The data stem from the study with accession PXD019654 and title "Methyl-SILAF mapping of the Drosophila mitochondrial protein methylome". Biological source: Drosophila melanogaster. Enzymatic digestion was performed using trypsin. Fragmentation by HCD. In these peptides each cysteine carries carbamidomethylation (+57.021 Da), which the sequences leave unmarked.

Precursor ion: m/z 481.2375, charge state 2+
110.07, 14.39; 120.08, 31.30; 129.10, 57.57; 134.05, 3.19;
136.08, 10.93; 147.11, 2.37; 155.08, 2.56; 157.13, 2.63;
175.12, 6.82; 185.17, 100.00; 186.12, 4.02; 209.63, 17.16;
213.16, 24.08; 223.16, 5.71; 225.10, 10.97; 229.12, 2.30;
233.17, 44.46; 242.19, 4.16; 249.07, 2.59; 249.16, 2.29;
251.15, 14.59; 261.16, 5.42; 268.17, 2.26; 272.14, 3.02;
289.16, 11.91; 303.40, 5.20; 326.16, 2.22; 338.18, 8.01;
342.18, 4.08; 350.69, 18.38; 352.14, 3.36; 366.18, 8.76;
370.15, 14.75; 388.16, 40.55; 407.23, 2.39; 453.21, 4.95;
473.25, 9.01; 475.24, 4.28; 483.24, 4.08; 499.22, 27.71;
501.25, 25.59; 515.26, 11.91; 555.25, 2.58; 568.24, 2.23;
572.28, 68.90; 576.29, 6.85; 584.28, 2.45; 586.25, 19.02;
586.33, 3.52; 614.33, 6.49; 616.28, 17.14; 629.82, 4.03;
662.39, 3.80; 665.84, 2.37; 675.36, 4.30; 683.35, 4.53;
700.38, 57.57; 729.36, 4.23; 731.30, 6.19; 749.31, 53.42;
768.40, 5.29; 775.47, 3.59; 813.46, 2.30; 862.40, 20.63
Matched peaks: y(1) +D (134.05), y(2) +D (249.07), y(4) +HL (499.22), y(5) +S (586.25), y(6) +Y (749.31), y(7) +L (862.40), b(2) +VL (213.16), y(5)-H2O (568.24), y(6)-H2O (731.30), a(2) (185.17), SHL internal (338.18), HLD internal (366.18), YSH-H2O internal (370.15), YSH internal (388.16), SHLD internal (453.21), LYSH internal (501.25), imm. H (110.07), imm. Y (136.08)
Best hit: VLYSHLDD
Assignment confidence: secure
Elemental formula: C43H64N10O15; Cleavages seen: 6 of 7; Species: Drosophila melanogaster; Measured neutral mass: 960.460 Da; Peptide ends: one end was not made by the enzyme